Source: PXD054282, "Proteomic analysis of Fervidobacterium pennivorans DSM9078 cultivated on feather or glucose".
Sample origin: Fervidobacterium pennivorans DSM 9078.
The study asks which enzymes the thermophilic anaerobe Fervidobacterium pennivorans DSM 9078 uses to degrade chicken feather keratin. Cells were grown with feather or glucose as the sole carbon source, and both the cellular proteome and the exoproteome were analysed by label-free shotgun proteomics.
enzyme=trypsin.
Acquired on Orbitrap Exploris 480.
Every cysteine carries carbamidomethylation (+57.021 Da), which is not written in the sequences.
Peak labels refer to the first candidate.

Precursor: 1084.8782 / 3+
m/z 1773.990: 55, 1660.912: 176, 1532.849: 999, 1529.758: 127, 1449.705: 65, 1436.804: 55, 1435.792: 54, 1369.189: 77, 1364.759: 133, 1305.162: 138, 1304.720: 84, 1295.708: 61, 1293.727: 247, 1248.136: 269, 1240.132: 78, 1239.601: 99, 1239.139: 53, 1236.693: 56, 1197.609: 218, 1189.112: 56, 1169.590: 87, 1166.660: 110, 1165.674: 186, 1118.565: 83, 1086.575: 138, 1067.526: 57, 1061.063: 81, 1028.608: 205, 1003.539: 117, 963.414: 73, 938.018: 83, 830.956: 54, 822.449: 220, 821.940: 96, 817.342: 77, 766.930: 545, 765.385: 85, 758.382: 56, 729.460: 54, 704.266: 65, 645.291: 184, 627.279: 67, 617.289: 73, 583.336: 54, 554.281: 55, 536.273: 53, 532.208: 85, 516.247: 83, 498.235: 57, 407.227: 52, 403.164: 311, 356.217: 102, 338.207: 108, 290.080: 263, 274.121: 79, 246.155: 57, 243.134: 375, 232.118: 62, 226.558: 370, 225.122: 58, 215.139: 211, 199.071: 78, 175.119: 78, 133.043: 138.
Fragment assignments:
175.119  y1
246.155  y2
729.460  y7
1028.608  y10
1165.674  y11
583.336  y11^2
1236.693  y12
1293.727  y13
1364.759  y14
1435.792  y15
1532.849  y16
766.930  y16^2
1660.912  y17
830.956  y17^2
1773.990  y18
938.018  y19^2
1003.539  y20^2
1061.063  y21^2
1118.565  y22^2
1197.609  y24^2
1248.136  y25^2
1369.189  y27^2
243.134  b2
356.217  b3
516.247  b4
645.291  b5
758.382  b6
822.449  y17-NH3^2
1239.139  y25-H2O^2
1239.601  y25-NH3^2
225.122  b2-H2O
338.207  b3-H2O
498.235  b4-H2O
627.279  b5-H2O
215.139  a2
274.121  int. LC
290.080  int. CE
403.164  int. LCE
133.043  Imm-C(cam)
1436.804  y15 M+1
ID: ELLCEITGTDDMTLQPAAGAHGELTGLLVAR
Conf.: 99%
Mods: only the fixed ones | Monoisotopic mass: 3251.6166 Da | Mass error: -1.2 ppm | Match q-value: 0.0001 | Protein: Probable glycine dehydrogenase (decarboxylating) subunit 2 (gcvPB, H9UCE6) | Location: 112-142